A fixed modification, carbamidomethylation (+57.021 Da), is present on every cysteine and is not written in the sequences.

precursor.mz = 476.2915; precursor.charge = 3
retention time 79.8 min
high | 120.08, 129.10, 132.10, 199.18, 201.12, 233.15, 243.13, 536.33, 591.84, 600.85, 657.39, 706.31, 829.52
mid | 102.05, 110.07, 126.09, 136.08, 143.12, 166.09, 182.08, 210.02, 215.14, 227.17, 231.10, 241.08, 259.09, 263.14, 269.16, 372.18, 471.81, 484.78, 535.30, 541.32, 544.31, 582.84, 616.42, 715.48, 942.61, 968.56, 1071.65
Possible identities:
* IIEELNVRKVTL | confident, 99%
Chemical formula: C64H115N17O19
Bonds covered: 9 of 11
Protein: Isoleucine--tRNA ligase, cytoplasmic (IARS1, P41252)
Location: 870-881
Neutral mass: 1425.853 Da
Labelled peaks: imm. E (102.05) | y1 (132.10) | a2 (199.18) | internal-VT (201.12) | y2-H2O (215.14) | b2 (227.17) | internal-EE-CO (231.10) | y2 (233.15) | internal-EE-H2O (241.08) | internal-IE (243.13) | internal-EE (259.09) | internal-IEE (372.18) | y8²⁺ (471.81) | y9²⁺ (536.33) | y10-H2O²⁺ (591.84) | y10²⁺ (600.85) | y5 (616.42) | y11²⁺ (657.39) | y6 (715.48) | y7 (829.52) | y8 (942.61) | y9 (1071.65)

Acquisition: The sample was obtained from Homo sapiens. Recorded for this sample: material: prefrontal cortex, sarkosyl-insoluble filament extract; clinical group: FTLD-TDP type C; extract: sarkosyl-insoluble, chymotrypsin digest; fraction: 1. Enzymatic digestion was performed using chymotrypsin. MS/MS on Q Exactive Plus, fragmentation by HCD.